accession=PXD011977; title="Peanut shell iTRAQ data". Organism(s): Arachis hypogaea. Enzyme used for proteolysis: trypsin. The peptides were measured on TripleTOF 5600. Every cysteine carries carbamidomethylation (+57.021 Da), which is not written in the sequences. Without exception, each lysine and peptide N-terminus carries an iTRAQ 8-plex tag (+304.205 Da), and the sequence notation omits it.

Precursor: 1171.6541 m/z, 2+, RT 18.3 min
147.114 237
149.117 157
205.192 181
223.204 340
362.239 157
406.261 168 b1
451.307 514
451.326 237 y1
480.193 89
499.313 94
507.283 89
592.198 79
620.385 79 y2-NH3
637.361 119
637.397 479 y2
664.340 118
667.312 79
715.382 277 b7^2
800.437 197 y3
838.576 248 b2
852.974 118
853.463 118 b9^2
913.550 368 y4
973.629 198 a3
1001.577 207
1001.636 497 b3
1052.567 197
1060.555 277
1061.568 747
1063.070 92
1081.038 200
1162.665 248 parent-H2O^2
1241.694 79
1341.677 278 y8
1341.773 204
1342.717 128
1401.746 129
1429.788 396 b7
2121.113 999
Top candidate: TKYPESDIYWK (confidence 99%)
Mods: only the fixed ones | Formula: C89[13C]21H168N23[15N]3O29 | Theoretical neutral mass: 2341.3086 Da | Cleavages seen: 7 of 10 | Residues whose order the peaks leave open: P4-D7